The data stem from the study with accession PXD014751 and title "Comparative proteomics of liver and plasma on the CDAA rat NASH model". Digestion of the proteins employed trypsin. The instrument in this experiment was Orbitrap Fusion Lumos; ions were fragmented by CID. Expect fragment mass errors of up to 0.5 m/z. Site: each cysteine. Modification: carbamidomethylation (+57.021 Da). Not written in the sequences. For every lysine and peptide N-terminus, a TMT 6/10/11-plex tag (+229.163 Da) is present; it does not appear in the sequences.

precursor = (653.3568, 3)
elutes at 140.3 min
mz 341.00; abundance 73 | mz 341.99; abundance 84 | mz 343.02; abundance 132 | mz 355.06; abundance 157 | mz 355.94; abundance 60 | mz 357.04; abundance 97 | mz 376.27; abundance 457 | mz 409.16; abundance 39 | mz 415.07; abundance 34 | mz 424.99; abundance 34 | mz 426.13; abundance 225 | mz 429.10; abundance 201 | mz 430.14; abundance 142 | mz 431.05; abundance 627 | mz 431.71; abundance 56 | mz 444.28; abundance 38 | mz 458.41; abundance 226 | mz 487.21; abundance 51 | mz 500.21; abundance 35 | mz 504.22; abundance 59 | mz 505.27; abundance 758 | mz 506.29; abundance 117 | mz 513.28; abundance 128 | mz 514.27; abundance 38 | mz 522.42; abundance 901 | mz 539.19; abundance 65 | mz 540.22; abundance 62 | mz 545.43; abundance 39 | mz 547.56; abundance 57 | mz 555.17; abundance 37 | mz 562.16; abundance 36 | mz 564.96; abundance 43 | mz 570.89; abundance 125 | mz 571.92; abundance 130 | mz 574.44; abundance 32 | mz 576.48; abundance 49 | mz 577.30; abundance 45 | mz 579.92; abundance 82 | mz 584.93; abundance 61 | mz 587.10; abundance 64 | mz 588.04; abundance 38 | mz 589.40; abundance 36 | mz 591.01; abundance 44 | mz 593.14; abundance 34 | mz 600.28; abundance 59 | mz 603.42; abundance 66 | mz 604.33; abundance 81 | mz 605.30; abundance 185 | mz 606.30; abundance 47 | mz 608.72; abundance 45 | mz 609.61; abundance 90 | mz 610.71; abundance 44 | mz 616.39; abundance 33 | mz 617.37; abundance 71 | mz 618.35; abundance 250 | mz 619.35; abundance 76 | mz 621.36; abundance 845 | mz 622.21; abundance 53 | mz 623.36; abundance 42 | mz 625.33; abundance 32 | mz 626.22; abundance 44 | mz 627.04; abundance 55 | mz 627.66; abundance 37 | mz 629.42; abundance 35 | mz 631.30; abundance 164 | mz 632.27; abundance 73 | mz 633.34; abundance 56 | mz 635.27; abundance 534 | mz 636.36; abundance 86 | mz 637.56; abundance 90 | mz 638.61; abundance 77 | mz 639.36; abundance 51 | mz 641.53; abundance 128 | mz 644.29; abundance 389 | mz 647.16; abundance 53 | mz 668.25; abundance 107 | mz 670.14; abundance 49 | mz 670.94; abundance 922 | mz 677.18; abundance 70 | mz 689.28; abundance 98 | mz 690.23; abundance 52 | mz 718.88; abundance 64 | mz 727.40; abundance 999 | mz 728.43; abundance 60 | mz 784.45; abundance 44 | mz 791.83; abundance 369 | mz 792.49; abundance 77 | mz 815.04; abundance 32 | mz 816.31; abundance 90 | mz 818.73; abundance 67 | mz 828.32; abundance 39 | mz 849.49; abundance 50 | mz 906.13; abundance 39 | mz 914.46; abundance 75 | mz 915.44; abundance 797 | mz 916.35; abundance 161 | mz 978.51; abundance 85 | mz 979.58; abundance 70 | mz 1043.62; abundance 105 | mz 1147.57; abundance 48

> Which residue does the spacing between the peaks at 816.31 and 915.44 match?
Peak-to-peak difference 99.13; matches valine (V), residue mass 99.07.

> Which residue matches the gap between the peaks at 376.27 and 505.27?
The difference is 129.00, which corresponds to glutamate (E), residue mass 129.04.

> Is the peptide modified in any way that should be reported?
Yes. Mods: oxidation on M2.

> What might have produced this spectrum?
EM[+15.9949]VPNVPQEALEK, probability 99%

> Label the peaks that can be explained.
ion	m/z
y(1)	376.27
b(6)(2+)	458.41
y(2)	505.27
y(7)-18(2+)	513.28
y(7)(2+)	522.42
b(8)(2+)	570.89
y(8)(2+)	571.92
b(3)	605.30
b(3) 13C	606.30
y(3)	618.35
y(3) 13C	619.35
b(9)(2+)	635.27
b(10)(2+)	670.94
y(4)	689.28
y(4) 13C	690.23
b(11)(2+) or y(11)(2+)	727.40
b(12)(2+)	791.83
b(5)	816.31
b(6)	915.44
b(6) 13C	916.35
y(7)	1043.62

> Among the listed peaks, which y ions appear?
y1, y2, y3, y4, y7 and y8.

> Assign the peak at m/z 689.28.
m/z 689.28 is identified as y(4), representing the last 4 residues (ALEK), charge 1+.